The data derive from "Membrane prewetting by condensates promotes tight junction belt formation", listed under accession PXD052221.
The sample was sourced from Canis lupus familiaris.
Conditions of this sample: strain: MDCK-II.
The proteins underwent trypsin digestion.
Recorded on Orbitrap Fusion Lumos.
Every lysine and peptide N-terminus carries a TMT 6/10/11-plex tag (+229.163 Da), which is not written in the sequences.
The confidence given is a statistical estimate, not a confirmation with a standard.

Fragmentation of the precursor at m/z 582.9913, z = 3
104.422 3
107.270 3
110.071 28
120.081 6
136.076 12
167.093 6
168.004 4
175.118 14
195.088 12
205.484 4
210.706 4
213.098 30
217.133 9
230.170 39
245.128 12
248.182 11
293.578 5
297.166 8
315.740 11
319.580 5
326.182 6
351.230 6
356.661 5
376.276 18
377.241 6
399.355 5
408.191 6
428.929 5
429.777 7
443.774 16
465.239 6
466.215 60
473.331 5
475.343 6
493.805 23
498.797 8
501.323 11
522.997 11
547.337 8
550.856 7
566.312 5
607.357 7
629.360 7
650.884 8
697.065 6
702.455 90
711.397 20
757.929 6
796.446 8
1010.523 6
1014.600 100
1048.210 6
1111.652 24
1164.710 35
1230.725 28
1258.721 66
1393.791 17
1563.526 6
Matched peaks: 213.098 is y2 +GH, 326.182 is y3 +L, 245.128 is y4++ +Y, 702.455 is b2 +KD, 443.774 is b4++ +PS, 1014.600 is b5 +Q, 1111.652 is b6 +P, 1258.721 is b7 +F, 711.397 is b8++ +Y, 796.446 is b10++ +LG, 195.088 is y2-H2O, 466.215 is y8-NH3++, 498.797 is b5-H2O++, 1230.725 is a7, 408.191 is internal PFY, 110.071 is immonium H, 120.081 is immonium F, 136.076 is immonium Y, 230.170 is intact tag
Likeliest peptide: KDPSQPFYLGH (prob. 99%)
Elemental formula: C76[13C]8H125N17[15N]2O21
Intensity explained: 64%
Bonds covered: 8 of 10
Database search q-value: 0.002
Protein: C1GALT1 specific chaperone 1 (C1GALT1C1, A0A8C0SY26)
Location: 161-171
Peptide ends: one end was not made by the enzyme